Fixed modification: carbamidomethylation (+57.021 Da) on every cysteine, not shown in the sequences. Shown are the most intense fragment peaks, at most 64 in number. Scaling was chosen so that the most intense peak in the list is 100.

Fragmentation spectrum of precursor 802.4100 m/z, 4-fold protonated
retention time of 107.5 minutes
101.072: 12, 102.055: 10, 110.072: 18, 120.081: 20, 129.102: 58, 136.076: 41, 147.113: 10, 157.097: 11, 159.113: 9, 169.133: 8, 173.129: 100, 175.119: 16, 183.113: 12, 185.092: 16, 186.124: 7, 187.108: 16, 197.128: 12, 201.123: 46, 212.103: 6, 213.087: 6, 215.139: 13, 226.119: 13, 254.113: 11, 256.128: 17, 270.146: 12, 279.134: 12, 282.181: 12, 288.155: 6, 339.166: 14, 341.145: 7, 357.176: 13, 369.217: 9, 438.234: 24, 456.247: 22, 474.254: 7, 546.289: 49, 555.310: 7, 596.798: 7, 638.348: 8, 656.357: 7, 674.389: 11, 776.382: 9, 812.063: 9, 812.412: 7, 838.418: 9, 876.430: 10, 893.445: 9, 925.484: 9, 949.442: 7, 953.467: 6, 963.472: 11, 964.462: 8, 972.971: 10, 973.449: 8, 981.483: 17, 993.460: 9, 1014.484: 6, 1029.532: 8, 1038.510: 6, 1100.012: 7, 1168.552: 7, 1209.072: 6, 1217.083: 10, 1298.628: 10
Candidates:
* SLSSVVTVPSSSLGTQTYICNVNHKPSNTK picked at isotope +1 (probable, 90%)
PTMs: only the fixed ones; Calculated monoisotopic mass: 3204.6085 Da; Bonds covered: 12 of 29; Observed mass: 3205.611 Da (M+1 peak); Residues whose order the peaks leave open: S1-L2, S4-V5, V6-V8, S10-L13, G14-Q16, T17-I19, C20-V22, N23-H24, P26-T29
What each peak is:
  173.129 a2
  129.102 y1-18
  546.289 y5
  201.123 b2
  136.076 imm Y
  456.247 b5-18
  110.072 imm H
  981.483 y17(2+)
  185.092 PS internal
  187.108 SV internal
  357.176 b4-18
  197.128 VP internal
  183.113 b2-18
  270.146 b3-18
  101.072 imm Q
  674.389 y6
  157.097 PS-28 internal
  972.971 y17-17(2+)
  1298.628 y11
  147.113 y1
  1217.083 y22(2+)
  893.445 y15-18(2+)
  925.484 y8
  838.418 y14(2+)
  159.113 SV-28 internal
  169.133 VP-28 internal
  656.357 b7-18
  555.310 b6-18
  1168.552 y21(2+)
  474.254 b5
  288.155 b3

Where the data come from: The sample material stems from Homo sapiens. Fragmentation method: HCD.